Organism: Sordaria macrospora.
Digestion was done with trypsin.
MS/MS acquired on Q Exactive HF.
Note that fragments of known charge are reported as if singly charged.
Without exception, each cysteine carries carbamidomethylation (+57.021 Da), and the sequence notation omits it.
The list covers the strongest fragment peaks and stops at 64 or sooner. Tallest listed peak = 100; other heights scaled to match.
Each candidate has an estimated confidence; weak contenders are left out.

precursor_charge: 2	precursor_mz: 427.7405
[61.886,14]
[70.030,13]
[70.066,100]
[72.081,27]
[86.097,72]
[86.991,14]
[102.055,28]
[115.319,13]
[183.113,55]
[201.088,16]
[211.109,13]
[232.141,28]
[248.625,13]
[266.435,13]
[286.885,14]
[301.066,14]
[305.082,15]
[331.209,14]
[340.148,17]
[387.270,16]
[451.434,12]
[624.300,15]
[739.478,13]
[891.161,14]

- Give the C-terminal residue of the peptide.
  R, arginine.

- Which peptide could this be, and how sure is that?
  1. (-17.03)-QVEALVGR: 98%

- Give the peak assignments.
  immonium V 72.081
immonium L/I 86.097
immonium E 102.055
a2 183.113
internal EA 201.088
b2 211.109
y2 232.141
y3 331.209
b3 340.148

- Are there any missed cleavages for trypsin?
  Missed cleavages: none.

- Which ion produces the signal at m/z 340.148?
  m/z 340.148 corresponds to b3, i.e. the first 3 residues (QVE), charge 1+.

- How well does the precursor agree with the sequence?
  The calculated m/z comes out at 427.7402, for an error of +0.8 ppm.